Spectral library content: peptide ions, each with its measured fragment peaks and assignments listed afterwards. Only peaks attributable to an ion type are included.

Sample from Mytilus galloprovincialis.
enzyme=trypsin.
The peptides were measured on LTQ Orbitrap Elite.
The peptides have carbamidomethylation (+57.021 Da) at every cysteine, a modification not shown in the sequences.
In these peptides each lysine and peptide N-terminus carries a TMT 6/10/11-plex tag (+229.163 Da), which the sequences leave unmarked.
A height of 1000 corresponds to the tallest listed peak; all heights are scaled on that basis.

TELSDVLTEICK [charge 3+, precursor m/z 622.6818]
230.170  188 intact tag
331.218  72 b1
376.276  201 y1
460.260  150 b2
536.306  536 y2
573.343  76 b3
649.392  192 y3
660.373  57 b4
775.404  1000 b5
874.468  382 b6
Certainty: 0.99

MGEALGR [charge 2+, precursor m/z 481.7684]
102.055  32 imm. E
112.087  122 imm. R-NH3
157.108  28 y1-H2O
158.092  319 y1-NH3
175.119  573 y1
215.114  293 y2-NH3
230.170  737 intact tag
232.140  149 y2
258.108  353 int GEA
328.198  106 y3-NH3
333.216  120 a1
345.225  62 y3
361.211  119 b1
399.234  42 y4-NH3
416.262  275 y4
418.232  150 b2
519.280  245 a3
545.303  37 y5
547.275  1000 b3
585.298  34 y6-NH3
590.318  230 a4
600.300  33 b4-H2O
602.326  344 y6
618.312  778 b4
703.399  101 a5
731.395  127 b5
962.529  557 prec
Certainty: 0.99

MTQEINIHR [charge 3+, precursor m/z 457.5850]
102.055  247 imm. E
110.071  875 imm. H
175.119  931 y1
230.170  1000 intact tag
295.151  536 y2-NH3
312.178  568 y2
333.216  316 a1
361.211  808 b1
425.260  308 y3
444.249  446 b2-H2O
462.258  985 b2
522.277  275 y4-NH3
539.304  921 y4
562.322  325 a3
590.317  874 b3
652.391  329 y5
691.365  491 a4
719.361  440 b4
Certainty: 0.99